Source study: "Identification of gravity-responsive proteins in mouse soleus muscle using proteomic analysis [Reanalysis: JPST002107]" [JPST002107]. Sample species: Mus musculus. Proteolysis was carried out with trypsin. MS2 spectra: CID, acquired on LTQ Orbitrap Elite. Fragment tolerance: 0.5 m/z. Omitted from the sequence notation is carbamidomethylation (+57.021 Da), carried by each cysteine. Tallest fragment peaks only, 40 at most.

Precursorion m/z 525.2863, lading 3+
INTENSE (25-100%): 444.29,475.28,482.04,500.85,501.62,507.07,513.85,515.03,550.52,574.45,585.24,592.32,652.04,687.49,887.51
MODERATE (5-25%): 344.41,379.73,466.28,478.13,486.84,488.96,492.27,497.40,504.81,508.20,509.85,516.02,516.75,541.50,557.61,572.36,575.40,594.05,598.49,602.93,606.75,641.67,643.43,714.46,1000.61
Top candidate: GELPLDYVLSPKDK, probability 90%
Mods: none
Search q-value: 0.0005
Protein match: SMC5-SMC6 complex localization factor protein 1 (Slf1, Q8R3P9)
Taxon: Mus musculus
Measured neutral mass: 1572.837 Da
Assigned peaks: 574.45 -> y5; 687.49 -> y6; 344.41 -> y6^2+; 475.28 -> y8^2+; 887.51 -> b8; 444.29 -> b8^2+; 1000.61 -> b9; 500.85 -> b9^2+; 714.46 -> b13^2+; 575.40 -> y5 isotope